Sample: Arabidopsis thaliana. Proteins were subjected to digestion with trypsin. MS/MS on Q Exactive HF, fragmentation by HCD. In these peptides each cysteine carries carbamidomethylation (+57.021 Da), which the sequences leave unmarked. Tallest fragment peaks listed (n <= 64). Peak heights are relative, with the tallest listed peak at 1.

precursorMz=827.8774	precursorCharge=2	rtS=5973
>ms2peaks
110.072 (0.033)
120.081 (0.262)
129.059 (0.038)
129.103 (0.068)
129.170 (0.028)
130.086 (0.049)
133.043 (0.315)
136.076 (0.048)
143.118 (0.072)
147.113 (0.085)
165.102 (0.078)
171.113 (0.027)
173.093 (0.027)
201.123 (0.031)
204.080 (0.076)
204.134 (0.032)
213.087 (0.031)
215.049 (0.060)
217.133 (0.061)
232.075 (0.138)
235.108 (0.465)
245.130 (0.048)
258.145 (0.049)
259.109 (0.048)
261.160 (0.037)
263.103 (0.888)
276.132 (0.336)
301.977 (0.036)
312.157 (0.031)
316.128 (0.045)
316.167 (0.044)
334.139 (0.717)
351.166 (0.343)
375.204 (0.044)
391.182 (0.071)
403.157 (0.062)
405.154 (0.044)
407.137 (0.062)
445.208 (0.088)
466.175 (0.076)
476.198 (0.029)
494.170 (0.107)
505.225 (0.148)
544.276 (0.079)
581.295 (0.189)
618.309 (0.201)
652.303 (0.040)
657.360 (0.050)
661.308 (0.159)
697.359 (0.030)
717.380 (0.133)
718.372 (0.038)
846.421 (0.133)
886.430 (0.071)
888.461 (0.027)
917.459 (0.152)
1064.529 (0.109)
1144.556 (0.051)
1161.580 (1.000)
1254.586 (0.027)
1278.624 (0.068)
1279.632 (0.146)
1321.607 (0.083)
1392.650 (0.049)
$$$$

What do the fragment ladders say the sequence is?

From precursor m/z 827.8774 and charge 2+, the neutral mass comes to 1653.740 Da.

For the y series, read from the C-terminus and start from water plus a proton (19.018):
y1 147.113: +128.095 = K
y3 391.182: +244.069 = a gap that could be D + E, or M(+15.99) + P
y4 505.225: +114.043 = N
y5 618.309: +113.084 = L/I
y6 717.380: +99.071 = V
y7 846.421: +129.041 = E
y8 917.459: +71.038 = A
y9 1064.529: +147.070 = F
y10 1161.580: +97.051 = P
y11 1321.607: +160.027 = C(+57.02)
y12 1392.650: +71.043 = A
From the final y ion to the whole peptide (MH+): 262.10 = a gap that could be D + F, or M + M

Reading the b ions from the N-terminus, with a proton (1.007) as the start:
b2 263.103: +262.096 = a gap that could be D + F, or M + M
b3 334.139: +71.036 = A
b4 494.170: +160.031 = C(+57.02)

So far the sequence reads (262.096 Da)ACPFAEVLN(244.069 Da)K, with masses in place of the unread parts. Mass does not tell L from I, so L stands for either.

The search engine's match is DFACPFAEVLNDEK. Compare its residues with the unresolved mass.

262.096 Da is DF, whose residues add up to 262.095.
244.069 Da is DE, whose residues add up to 244.070.
The peptide's calculated mass is 1653.734 Da.

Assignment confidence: 99%
Peaks accounted for:
120.081,Imm-F
129.103,y1-H2O+
130.086,y1-NH3+
133.043,Imm-C(cam)
147.113,y1+
204.080,int. AC-CO
217.133,int. PF-CO
232.075,int. AC
235.108,a2+
245.130,int. PF
258.145,y2-H2O+
263.103,b2+
316.128,b3-H2O+
316.167,int. PFA
334.139,b3+
391.182,y3+
445.208,int. PFAE
466.175,a4+
476.198,int. FACP
494.170,b4+
505.225,y4+
544.276,int. PFAEV
581.295,y10++
618.309,y5+
652.303,y11-H2O++
657.360,int. PFAEVL
661.308,y11++
717.380,y6+
846.421,y7+
917.459,y8+
1064.529,y9+
1144.556,y10-NH3+
1161.580,y10+
1321.607,y11+
1392.650,y12+